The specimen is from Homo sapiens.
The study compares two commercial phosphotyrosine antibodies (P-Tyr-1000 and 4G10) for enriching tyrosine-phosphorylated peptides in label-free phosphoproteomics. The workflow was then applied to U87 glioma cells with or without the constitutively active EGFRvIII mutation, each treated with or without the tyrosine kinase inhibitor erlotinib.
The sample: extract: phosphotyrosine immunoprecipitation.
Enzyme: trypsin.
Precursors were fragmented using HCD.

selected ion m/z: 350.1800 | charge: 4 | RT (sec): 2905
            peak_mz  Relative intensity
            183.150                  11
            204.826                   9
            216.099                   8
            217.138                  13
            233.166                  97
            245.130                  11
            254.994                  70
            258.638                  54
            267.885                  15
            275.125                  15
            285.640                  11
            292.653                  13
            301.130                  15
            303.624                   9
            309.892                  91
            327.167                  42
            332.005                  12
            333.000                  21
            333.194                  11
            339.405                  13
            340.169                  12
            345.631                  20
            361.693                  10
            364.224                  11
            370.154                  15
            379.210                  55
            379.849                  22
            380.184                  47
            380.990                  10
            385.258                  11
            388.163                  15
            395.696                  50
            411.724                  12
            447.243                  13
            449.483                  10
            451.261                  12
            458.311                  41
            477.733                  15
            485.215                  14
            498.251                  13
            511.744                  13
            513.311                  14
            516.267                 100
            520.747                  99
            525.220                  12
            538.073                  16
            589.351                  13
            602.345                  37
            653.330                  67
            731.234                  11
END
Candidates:
1. FIPSYHHHFGR: 90%
Modified residues: none | Calculated monoisotopic mass: 1396.6789 Da | Intensity explained: 51% | Bonds covered: 6 of 10 | From protein: Meiosis regulator and mRNA stability factor 1 (MARF1, Q9Y4F3)
Fragment assignments: 233.166 (a2); 258.638 (y4²⁺); 275.125 (HH internal); 301.130 (YH internal); 327.167 (y5²⁺); 370.154 (SYH-H2O internal); 379.210 (y3); 379.849 (y9³⁺); 388.163 (SYH internal); 395.696 (y6²⁺); 485.215 (PSYH internal); 511.744 (y8-H2O²⁺); 516.267 (y4); 520.747 (y8²⁺); 525.220 (SYHH internal); 653.330 (y5)